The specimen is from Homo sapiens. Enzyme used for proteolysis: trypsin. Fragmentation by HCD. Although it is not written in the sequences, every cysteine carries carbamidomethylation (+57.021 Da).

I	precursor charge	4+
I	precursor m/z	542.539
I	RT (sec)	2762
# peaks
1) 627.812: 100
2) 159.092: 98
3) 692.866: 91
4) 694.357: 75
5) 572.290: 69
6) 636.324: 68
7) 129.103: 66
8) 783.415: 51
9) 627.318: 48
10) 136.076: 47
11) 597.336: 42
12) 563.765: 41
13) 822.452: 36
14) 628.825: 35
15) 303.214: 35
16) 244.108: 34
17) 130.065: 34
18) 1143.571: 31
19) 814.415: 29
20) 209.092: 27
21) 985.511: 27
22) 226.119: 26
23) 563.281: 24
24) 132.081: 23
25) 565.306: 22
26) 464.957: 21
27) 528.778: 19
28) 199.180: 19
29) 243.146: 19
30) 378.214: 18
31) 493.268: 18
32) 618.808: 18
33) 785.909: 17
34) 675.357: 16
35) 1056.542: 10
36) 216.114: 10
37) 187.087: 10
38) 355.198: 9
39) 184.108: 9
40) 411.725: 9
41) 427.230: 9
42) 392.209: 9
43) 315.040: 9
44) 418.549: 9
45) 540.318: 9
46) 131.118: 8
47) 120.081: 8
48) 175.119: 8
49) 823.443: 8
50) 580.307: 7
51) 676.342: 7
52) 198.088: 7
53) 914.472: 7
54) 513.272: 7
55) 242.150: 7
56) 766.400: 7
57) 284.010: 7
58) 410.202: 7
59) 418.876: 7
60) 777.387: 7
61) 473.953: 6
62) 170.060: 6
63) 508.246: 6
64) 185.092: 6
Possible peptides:
* NKPSLGWLQSAYKEFDRK - 0.99
Modified residues: none
Formula: C99H151N27O28
Matched intensity: 77%
Backbone bonds with an ion: 14 of 17
Taxon: Homo sapiens
Measured neutral mass: 2166.127 Da
Order not fixed by the main ion series: N1-K2, F15-D16, R17-K18
Ion assignments:
120.081: imm F
129.103: y1-H2O
136.076: imm Y
159.092: imm W
185.092: int PS
216.114: int GW-CO
226.119: b2-NH3
242.150: int LQ
243.146: b2
244.108: int GW
303.214: y2
355.198: int PSLG
392.209: b7^2
410.202: b4-NH3
411.725: y6^2
427.230: b4
493.268: y7^2
528.778: y8^2
540.318: b5
563.281: y9-H2O^2
565.306: y4
572.290: y9^2
580.307: b6-NH3
597.336: b6
627.318: y10-H2O^2
627.812: y10-NH3^2
636.324: y10^2
676.342: y5-H2O
692.866: y11^2
694.357: y5
766.400: b7-NH3
777.387: y12-NH3^2
783.415: b7
785.909: y12^2
814.415: y13^2
822.452: y6
914.472: y15^2
985.511: y7
1056.542: y8
1143.571: y9